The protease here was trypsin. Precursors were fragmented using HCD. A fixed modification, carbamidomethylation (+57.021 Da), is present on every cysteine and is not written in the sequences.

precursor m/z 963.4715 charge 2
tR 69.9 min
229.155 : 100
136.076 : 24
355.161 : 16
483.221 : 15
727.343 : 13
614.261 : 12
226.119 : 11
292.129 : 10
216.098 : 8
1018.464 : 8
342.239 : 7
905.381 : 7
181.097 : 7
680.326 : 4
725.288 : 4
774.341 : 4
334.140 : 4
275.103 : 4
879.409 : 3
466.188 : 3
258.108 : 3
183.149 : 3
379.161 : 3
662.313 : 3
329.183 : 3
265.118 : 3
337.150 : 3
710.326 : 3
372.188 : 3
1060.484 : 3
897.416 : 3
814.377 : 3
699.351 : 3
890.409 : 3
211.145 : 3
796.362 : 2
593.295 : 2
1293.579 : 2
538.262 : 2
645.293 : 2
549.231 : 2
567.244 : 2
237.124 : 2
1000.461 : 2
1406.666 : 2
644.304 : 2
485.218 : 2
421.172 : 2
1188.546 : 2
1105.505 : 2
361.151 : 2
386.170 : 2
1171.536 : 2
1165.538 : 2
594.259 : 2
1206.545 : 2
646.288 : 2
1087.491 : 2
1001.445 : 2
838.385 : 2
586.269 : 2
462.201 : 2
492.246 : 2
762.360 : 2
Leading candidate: YQPQEQMLSTYSQLPL 0.99
Formula: C86H132N20O28S; Calculated mass: 1924.9241 Da; Share of listed intensity explained: 76%; Backbone bonds with an ion: 9 of 15; Specificity: one end was not made by the enzyme
Marked peaks: 136.076 = imm Y, 211.145 = y2-H2O, 216.098 = int. SQ, 226.119 = int. QP, 229.155 = y2, 237.124 = int. TY-CO, 258.108 = int. QE, 265.118 = int. TY, 275.103 = b2-NH3, 292.129 = b2, 329.183 = int. SQL, 337.150 = int. PQE-H2O, 342.239 = y3, 355.161 = int. PQE, 361.151 = int. YSQ-H2O, 379.161 = int. YSQ, 386.170 = int. QEQ, 483.221 = int. QPQE, 492.246 = int. YSQL, 614.261 = int. PQEQM, 646.288 = b5, 727.343 = int. PQEQML, 774.341 = b6, 905.381 = b7, 1000.461 = b8-H2O, 1001.445 = b8-NH3, 1018.464 = b8, 1087.491 = b9-H2O, 1105.505 = b9, 1188.546 = b10-H2O, 1206.545 = b10